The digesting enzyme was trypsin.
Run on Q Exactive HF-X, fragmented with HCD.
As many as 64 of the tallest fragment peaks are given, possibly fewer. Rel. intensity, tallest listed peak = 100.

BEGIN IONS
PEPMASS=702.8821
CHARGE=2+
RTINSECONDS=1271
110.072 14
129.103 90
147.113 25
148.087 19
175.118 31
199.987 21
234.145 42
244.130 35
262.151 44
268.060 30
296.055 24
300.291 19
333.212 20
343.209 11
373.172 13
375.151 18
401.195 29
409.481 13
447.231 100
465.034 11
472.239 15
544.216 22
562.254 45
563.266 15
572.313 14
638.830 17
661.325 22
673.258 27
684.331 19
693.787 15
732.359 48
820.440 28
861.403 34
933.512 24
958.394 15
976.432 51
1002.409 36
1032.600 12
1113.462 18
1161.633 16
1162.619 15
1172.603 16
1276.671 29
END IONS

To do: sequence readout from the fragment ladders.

The precursor ion at m/z 702.8821 carries charge 2+, so its neutral mass is 1403.750 Da.

y series, C-terminal end first, starting from the mass of water plus a proton (19.018):
y1 147.113: +128.095 = K
y2 234.145: +87.032 = S
y3 333.212: +99.067 = V
y? 820.440: +487.228 = a gap, not read here
y? 933.512: +113.072 = L/I
y? 1032.600: +99.088 = V
y? 1161.633: +129.033 = E
y? 1276.671: +115.038 = D
MH+ exceeds the last y ion by 128.09, corresponding to K

b ions: N-terminus first, starting mass one proton (1.007):
b2 244.130: +243.123 = a gap that fits D + K, or R + S (order open)
b3 373.172: +129.042 = E
b4 472.239: +99.067 = V

What the steps support is KDEVL<gap 487.228>VSK; they leave the rest open. L = Leu or Ile.

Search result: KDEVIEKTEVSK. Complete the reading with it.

Gap 487.228 -> EKTE (487.228)
Its calculated mass is 1403.751 Da, and the precursor gives 1403.750.

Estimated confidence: very high, 99%
Fragment assignments: 129.10 (y1-H2O) | 147.11 (y1) | 234.15 (y2) | 244.13 (b2) | 333.21 (y3) | 373.17 (b3) | 472.24 (b4) | 572.31 (y10-H2O^2) | 638.83 (y11^2) | 820.44 (y7) | 933.51 (y8) | 1032.60 (y9) | 1161.63 (y10) | 1276.67 (y11)